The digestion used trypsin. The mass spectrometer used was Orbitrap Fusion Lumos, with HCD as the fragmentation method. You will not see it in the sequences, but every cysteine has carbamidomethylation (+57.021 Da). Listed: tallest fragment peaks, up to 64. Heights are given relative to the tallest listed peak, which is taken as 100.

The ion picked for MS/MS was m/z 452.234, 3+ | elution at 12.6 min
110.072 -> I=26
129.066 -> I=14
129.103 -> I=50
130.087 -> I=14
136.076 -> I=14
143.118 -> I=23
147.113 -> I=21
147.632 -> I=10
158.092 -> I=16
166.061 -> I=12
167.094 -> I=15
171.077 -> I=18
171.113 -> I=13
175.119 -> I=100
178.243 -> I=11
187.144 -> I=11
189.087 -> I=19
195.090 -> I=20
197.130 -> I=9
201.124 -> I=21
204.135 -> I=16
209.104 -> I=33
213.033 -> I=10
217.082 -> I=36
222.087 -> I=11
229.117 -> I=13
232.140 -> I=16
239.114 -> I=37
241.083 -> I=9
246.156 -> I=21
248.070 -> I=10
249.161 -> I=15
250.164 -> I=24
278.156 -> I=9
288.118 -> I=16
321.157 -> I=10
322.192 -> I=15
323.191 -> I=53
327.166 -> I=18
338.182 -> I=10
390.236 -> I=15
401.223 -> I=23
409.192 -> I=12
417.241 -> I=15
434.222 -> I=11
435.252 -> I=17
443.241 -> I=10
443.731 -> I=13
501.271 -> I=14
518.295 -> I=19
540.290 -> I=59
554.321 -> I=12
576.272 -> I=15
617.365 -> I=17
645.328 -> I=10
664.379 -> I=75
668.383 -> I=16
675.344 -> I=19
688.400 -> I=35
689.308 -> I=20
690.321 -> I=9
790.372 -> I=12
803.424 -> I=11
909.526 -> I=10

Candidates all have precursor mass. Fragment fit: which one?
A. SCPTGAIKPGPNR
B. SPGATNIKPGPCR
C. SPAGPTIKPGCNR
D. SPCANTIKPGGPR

SCPTGAIKPGPNR, choice A. The b and y ions that match come to 7 for A, 1 for B, 1 for C and 1 for D.

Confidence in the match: 0.99
Ions assigned: [(158.09, "y1-NH3+"), (175.12, "y1+"), (248.07, "b2+"), (443.24, "y4+"), (540.29, "y5+"), (554.32, "y11++"), (668.38, "y6+"), (909.53, "y9+")]